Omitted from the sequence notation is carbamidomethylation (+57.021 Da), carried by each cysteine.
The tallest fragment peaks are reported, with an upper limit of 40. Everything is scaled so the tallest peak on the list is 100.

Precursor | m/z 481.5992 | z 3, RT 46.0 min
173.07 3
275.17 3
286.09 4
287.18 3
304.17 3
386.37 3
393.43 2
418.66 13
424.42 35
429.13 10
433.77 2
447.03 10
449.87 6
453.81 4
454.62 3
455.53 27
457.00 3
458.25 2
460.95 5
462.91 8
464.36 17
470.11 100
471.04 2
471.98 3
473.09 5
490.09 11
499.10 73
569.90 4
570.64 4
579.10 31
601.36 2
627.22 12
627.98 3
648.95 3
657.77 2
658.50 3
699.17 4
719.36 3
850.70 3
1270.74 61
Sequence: GDNCPNGVKLIKK (confidence 0.99)
Modified residues: only the fixed ones | Monoisotopic mass: 1441.7711 Da | Precursor error: +3.2 ppm | Cleavages seen: 7 of 12 | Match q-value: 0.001 | Organism: Trichonephila clavipes | Measured neutral mass: 1441.776 Da | Stretches of unproven order: G1-D2, P5-N6, G7-K9
Interpreted peaks: 499.10 y9^2+; 1270.74 y11; 424.42 y11^3+; 579.10 y10^2+; 627.22 y11-17^2+ or y11-18^2+; 490.09 y9-18^2+ or y9-17^2+; 447.03 b4; 429.13 b4-18; 471.98 b9^2+; 173.07 b2; 648.95 b12^2+; 275.17 y2; 386.37 y10^3+; 393.43 y7^2+

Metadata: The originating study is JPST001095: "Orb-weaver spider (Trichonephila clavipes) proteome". Origin (species): Trichonephila clavipes. The protease here was trypsin. Instrument = LTQ Orbitrap. Fragments were measured at unit resolution, so match them within 0.5 m/z.